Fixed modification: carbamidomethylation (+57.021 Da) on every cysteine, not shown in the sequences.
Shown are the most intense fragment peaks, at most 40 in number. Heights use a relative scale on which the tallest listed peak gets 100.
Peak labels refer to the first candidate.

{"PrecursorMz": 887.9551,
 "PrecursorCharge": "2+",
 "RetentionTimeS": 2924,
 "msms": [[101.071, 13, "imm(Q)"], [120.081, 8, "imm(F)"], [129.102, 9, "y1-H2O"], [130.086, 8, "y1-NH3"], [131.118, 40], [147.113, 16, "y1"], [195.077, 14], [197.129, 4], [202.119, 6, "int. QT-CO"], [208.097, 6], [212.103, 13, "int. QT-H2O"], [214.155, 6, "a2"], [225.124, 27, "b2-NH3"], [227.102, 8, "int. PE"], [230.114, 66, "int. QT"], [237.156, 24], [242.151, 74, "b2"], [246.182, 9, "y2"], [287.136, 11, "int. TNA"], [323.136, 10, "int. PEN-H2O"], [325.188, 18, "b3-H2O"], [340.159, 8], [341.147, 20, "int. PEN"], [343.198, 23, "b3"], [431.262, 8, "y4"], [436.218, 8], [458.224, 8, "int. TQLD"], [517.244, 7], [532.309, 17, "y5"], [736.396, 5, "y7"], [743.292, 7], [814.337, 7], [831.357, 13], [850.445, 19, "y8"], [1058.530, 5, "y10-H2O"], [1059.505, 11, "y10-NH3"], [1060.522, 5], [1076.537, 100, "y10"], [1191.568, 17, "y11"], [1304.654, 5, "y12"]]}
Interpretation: LQTQLDPENGFTNAVK [about even]; IQTQLDPENGFTNAVK [about even]
These differ only by I and L, which have the same mass.

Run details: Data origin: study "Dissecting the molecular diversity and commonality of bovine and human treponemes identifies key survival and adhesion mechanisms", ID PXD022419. Conditions of this sample: material: cell pellet. The peptides come from proteins digested with trypsin. Run on Q Exactive.